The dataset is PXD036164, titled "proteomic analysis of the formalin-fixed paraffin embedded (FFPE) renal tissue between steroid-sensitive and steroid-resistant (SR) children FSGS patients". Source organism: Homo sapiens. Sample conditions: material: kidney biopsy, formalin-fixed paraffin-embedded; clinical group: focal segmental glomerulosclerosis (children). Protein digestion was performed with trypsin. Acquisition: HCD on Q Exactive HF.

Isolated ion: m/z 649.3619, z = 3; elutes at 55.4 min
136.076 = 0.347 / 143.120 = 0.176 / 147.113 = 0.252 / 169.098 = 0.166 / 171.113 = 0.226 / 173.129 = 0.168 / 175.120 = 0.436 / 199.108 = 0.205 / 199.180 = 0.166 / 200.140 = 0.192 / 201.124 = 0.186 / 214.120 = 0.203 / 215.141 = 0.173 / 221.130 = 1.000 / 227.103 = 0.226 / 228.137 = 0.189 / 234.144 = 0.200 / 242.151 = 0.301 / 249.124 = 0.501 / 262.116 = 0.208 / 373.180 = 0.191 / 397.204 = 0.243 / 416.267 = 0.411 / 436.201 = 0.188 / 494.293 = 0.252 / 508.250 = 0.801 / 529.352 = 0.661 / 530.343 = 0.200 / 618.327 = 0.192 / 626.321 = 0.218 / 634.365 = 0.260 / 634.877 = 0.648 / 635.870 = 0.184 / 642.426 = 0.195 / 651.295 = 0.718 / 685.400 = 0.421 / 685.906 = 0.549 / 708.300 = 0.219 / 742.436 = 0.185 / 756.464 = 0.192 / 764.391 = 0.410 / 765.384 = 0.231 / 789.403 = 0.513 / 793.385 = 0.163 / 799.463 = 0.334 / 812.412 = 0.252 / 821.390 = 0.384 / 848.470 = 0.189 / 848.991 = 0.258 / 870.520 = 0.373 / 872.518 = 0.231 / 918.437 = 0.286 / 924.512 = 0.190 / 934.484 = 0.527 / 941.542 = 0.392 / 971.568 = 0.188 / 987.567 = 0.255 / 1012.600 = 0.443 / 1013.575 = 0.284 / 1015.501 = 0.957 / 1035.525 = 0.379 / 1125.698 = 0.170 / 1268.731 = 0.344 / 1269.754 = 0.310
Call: TRN[Deamidated]TM[Oxidation]SLLAANNLLAGLR
ID confidence: 0.95
Modified residues: deamidation on N3 and oxidation on M5 | Formula: C81H144N26O27S | Theoretical neutral mass: 1945.0415 Da | Matched intensity: 24% | Cleavages seen: 11 of 17 | From protein: Glyoxylate reductase/hydroxypyruvate reductase (GRHPR, Q9UBQ7) | Measured neutral mass: 1945.064 Da
Peak labels: 175.120 (y1) | 242.151 (LAG internal) | 373.180 (b3) | 416.267 (y4) | 529.352 (y5) | 642.426 (y6) | 708.300 (b6) | 756.464 (y7) | 821.390 (b7) | 870.520 (y8) | 924.512 (y9-NH3) | 934.484 (b8) | 941.542 (y9) | 1012.600 (y10)